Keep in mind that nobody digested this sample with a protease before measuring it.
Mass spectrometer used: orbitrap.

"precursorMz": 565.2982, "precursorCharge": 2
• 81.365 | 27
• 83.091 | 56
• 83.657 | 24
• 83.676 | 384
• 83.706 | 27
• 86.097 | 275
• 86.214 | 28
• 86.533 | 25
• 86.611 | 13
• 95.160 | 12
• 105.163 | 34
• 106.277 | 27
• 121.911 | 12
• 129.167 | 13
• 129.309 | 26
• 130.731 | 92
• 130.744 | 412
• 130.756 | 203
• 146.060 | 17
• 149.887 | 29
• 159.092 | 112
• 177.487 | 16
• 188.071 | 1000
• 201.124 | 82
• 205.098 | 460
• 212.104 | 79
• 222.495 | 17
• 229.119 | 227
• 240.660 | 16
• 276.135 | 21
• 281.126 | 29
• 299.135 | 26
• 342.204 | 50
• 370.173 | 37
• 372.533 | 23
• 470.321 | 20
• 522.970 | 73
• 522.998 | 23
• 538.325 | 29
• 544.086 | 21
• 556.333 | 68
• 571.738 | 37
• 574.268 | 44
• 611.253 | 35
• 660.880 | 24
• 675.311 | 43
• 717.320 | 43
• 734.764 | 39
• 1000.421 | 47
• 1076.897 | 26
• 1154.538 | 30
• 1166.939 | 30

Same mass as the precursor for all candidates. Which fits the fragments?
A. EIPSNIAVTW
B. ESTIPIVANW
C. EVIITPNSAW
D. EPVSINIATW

Answer: C

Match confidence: 0.98
Peak identities:
* 205.098 = y1
* 86.097 = L/I immonium
* 229.119 = b2
* 159.092 = W immonium
* 201.124 = a2
* 556.333 = b5
* 342.204 = b3
* 574.268 = y5
* 675.311 = y6
* 370.173 = internal PNSA
* 281.126 = internal PNS-H2O
* 538.325 = b5-H2O
* 299.135 = internal PNS
* 276.135 = y2